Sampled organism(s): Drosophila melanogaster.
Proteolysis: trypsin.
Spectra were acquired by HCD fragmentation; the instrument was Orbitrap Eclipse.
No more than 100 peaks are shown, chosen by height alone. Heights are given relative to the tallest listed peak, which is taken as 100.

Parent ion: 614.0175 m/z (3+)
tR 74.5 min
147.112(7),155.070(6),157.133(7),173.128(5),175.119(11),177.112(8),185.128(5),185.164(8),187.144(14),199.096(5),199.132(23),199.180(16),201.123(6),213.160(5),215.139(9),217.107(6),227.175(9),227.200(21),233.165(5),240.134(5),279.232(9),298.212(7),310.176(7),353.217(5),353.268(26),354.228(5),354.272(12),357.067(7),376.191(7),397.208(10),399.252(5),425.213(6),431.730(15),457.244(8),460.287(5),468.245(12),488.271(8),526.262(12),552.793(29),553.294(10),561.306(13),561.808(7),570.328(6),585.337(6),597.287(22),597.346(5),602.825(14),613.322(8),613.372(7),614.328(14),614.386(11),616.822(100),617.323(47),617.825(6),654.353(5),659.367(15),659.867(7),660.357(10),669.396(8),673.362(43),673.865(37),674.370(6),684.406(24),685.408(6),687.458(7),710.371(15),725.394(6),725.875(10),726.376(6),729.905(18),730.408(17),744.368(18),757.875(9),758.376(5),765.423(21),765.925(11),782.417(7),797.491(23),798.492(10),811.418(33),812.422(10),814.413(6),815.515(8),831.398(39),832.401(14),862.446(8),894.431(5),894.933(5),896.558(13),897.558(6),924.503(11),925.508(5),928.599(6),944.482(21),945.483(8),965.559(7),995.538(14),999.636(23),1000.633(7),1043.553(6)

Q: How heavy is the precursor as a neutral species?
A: Take the m/z, subtract 1.00728, multiply what remains by 3, and you get 1839.031 Da.

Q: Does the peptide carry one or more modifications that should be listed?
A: No, there is none to report.

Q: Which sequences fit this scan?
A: KVPPYVLVLSAFTSYR
Confidence: 98%

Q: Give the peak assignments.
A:
| m/z | ion |
|---|---|
| 175.12 | y1 |
| 425.21 | y3 |
| 526.26 | y4 |
| 744.37 | y6 |
| 831.40 | y7 |
| 944.48 | y8 |
| 1043.55 | y9 |
| 585.34 | b5 |
| 684.41 | b6 |
| 797.49 | b7 |
| 399.25 | b7²⁺ |
| 896.56 | b8 |
| 685.41 | b6 M+1 |
| 798.49 | b7 M+1 |
| 832.40 | y7 M+1 |
| 897.56 | b8 M+1 |
| 945.48 | y8 M+1 |
Another precursor seems to contribute: ARPSIEAHLEQILAITIEASYK, 4+, precursor 614.09. Ions: y1 147.11, y2 310.18, y3 397.21, y4 468.25, y5 597.29, b6 654.35, y6 710.37, b7 725.39, y7 811.42, b8 862.45, y8 924.50, y9 995.54